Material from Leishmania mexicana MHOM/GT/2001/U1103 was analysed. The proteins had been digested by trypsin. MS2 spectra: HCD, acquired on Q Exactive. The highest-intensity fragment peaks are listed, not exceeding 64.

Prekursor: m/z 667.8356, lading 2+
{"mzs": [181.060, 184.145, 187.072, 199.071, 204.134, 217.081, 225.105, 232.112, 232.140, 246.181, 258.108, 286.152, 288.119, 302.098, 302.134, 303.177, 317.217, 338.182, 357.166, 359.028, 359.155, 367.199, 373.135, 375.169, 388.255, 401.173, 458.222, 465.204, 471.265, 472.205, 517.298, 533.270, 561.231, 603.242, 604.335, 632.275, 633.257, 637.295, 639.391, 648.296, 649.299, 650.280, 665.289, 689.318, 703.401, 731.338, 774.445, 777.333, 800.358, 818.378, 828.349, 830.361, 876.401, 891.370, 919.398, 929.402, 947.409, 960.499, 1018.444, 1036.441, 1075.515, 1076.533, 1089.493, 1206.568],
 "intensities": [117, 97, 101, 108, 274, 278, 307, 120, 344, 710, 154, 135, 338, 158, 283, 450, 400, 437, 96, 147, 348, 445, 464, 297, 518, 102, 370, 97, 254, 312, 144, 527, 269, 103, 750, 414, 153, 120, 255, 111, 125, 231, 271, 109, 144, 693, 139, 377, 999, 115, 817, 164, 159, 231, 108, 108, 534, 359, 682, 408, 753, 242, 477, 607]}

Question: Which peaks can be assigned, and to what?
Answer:
* 246.181 = y2
* 317.217 = y3
* 388.255 = y4
* 517.298 = y5
* 604.335 = y6
* 703.401 = y7
* 774.445 = y8
* 960.499 = y10
* 1075.515 = y11
* 1206.568 = y12
* 375.169 = b3
* 561.231 = b5
* 632.275 = b6
* 731.338 = b7
* 818.378 = b8
* 947.409 = b9
* 1018.444 = b10
* 1089.493 = b11
* 357.166 = b3-H2O
* 800.358 = b8-H2O
* 401.173 = b8-NH3^2+
* 929.402 = b9-H2O
* 465.204 = b9-H2O^2+
* 187.072 = int(GE)
* 199.071 = int(SE-H2O)
* 217.081 = int(SE)
* 258.108 = int(GEA)
* 288.119 = int(SEA)
* 302.098 = int(DGE)
* 359.155 = int(SEAA)
* 373.135 = int(DGEA)

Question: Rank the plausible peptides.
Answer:
  KMDGEAVSEAAVK, probability 99%

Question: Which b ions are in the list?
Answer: b3, b5, b6, b7, b8, b9, b10 and b11.